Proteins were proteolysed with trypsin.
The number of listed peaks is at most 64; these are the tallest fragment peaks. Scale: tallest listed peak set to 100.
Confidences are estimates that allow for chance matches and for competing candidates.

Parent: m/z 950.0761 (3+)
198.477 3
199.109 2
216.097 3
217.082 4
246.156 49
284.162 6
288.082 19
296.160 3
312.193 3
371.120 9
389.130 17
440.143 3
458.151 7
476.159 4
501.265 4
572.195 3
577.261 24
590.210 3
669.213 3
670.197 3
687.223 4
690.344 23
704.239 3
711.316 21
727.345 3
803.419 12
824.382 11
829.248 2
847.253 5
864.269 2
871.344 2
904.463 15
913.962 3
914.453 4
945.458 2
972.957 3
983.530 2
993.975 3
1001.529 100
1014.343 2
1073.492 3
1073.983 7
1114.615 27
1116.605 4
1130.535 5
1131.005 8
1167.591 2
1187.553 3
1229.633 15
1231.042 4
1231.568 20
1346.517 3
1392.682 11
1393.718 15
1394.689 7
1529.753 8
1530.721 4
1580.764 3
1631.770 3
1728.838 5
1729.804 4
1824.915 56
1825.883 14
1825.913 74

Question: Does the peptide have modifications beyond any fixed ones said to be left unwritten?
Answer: Yes, the peptide is modified: carbamidomethylation on C8 and carbamidomethylation on C9.

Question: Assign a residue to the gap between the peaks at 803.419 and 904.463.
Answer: The distance between the peaks is 101.044, which fits the residue mass of threonine (T), 101.048.

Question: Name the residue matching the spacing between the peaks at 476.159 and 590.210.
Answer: Subtraction gives 114.051, which matches the residue mass of asparagine (N) (114.043).

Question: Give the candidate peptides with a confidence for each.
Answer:
* DGDTSNNC(+57.02)C(+57.02)PPTHYDLPTLLSEDAR | 99%

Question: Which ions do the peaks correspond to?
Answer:
199.109  internal PT
217.082  internal DT
246.156  y2
288.082  b3
296.160  internal PPT
312.193  internal LPT
371.120  b4-H2O
389.130  b4
458.151  b5-H2O
476.159  b5
501.265  y9 2+
572.195  b6-H2O
577.261  y5
590.210  b6
687.223  b7-NH3
690.344  y6
704.239  b7
803.419  y7
847.253  b8-NH3
864.269  b8
904.463  y8
983.530  y9-H2O
1001.529  y9
1114.615  y10
1229.633  y11
1392.682  y12
1529.753  y13
1824.915  y16
1825.913  y16 isotope

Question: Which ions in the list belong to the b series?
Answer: b3, b4, b5, b6, b7 and b8.